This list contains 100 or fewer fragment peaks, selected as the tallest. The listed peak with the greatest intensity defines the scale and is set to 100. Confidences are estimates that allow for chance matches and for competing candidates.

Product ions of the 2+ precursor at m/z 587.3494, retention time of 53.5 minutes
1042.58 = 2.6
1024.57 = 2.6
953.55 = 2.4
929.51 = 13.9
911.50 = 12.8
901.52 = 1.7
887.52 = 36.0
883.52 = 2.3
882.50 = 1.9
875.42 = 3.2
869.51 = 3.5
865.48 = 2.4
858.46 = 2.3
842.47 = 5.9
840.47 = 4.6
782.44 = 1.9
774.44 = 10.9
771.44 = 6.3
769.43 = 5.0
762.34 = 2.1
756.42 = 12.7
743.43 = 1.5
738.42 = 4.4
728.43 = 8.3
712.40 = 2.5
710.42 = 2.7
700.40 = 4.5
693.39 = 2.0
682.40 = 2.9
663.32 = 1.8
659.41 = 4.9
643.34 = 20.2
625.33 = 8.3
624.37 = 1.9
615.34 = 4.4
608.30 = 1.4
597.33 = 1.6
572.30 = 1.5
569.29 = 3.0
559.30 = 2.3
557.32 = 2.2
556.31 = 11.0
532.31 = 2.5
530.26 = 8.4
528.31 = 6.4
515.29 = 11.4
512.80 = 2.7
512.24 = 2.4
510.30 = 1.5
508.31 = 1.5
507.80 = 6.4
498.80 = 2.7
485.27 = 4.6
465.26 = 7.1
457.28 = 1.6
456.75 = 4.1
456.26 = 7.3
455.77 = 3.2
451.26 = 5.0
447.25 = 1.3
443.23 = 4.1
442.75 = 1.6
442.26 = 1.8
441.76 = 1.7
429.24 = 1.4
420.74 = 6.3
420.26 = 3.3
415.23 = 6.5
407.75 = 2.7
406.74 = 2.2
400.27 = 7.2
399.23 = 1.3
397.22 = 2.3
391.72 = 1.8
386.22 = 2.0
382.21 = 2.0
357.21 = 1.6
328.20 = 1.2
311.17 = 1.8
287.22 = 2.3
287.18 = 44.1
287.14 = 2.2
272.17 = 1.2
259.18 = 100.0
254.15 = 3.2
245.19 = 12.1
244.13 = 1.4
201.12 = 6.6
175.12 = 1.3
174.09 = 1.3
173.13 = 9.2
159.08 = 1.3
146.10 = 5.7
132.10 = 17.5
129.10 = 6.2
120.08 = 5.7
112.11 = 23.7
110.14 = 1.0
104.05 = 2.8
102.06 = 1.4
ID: [Delta:H(2)C(2)]-FLLDKGAASLL [80%]; alternatively none of these [20%]
Neutral mass: 1172.684 Da
Marked peaks:
m/z 132.10: y1
m/z 245.19: y2
m/z 659.41: y7
m/z 774.44: y8
m/z 887.52: y9
m/z 174.09: b1
m/z 287.18: b2
m/z 515.29: b4
m/z 700.40: b6
m/z 771.44: b7
m/z 386.22: b7++
m/z 842.47: b8
m/z 929.51: b9
m/z 465.26: b9++
m/z 1042.58: b10
m/z 756.42: y8-H2O
m/z 869.51: y9-H2O
m/z 682.40: b6-H2O
m/z 911.50: b9-H2O
m/z 456.26: b9-H2O++
m/z 1024.57: b10-H2O
m/z 512.80: b10-H2O++
m/z 146.10: a1
m/z 259.18: a2
m/z 901.52: a9
m/z 159.08: internal-AS
m/z 173.13: internal-SL-CO
m/z 201.12: internal-SL
m/z 244.13: internal-DK
m/z 328.20: internal-KGAA
m/z 357.21: internal-LDK
m/z 120.08: immonium F

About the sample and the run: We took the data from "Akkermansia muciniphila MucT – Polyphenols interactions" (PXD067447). Sample source (organism): Akkermansia muciniphila ATCC BAA-835. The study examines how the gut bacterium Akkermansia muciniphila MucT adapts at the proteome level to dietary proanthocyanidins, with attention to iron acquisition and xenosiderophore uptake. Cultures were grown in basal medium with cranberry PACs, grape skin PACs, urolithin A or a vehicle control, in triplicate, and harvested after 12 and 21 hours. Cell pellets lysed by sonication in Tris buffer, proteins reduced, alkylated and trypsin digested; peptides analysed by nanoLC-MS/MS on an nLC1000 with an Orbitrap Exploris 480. Conditions of this sample: strain: MucT (ATCC BAA-835); material: cells; medium: basal medium; treatment: vehicle control; time: 21 h. Digestion was done with trypsin. Fragmentation by HCD; spectra measured on Orbitrap Exploris 480.